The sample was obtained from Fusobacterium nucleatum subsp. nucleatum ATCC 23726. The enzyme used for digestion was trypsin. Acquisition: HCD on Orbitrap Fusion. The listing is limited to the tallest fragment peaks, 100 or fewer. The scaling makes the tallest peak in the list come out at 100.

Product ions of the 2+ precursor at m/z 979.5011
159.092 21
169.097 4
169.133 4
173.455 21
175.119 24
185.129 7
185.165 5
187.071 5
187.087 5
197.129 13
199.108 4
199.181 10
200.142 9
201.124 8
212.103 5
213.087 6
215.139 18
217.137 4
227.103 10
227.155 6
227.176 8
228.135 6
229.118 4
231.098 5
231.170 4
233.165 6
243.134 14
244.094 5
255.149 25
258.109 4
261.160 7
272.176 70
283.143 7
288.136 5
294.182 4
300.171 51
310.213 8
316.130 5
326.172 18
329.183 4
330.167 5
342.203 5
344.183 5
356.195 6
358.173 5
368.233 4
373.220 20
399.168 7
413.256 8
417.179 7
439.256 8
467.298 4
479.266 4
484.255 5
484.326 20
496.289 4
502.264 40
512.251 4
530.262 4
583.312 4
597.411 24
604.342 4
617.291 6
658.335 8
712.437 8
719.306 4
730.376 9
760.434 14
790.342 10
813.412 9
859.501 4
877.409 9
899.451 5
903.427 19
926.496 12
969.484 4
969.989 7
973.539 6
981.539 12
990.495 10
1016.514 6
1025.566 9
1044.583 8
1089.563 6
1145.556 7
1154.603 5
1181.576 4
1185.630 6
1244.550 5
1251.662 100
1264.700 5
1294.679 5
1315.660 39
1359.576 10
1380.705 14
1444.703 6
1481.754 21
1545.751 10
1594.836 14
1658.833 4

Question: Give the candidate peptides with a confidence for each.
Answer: WLLTEPEVLM(ox)LDEPTR (0.99)

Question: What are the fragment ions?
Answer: 175.119 y1, 373.220 y3, 502.264 y4, 617.291 y5, 730.376 y6, 877.409 y7, 990.495 y8, 1089.563 y9, 1315.660 y11, 658.335 y11(2+), 1444.703 y12, 1545.751 y13, 1658.833 y14, 300.171 b2, 413.256 b3, 356.195 y3-17, 484.255 y4-18, 813.412 y7-64, 926.496 y8-64, 1025.566 y9-64, 1154.603 y10-64, 1251.662 y11-64, 1380.705 y12-64, 1481.754 y13-64, 1594.836 y14-64, 496.289 b4-18, 272.176 a2, 326.172 int(PEV), 342.203 int(EVL), 344.183 int(LTE), 439.256 int(PEVL), 159.092 imm. W

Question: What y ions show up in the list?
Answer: y1, y3, y4, y5, y6, y7, y8, y9, y11, y12, y13 and y14.

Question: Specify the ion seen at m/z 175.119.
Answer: The annotation at m/z 175.119 is y1, which stands for the last residue (R), charge 1+.

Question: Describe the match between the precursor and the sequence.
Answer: The computed m/z is 979.5006; the error is therefore +0.5 ppm.

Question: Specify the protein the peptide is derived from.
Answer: Galactose/methyl galactoside import ATP-binding protein MglA (mglA, Q8REE1), residues 414 to 429.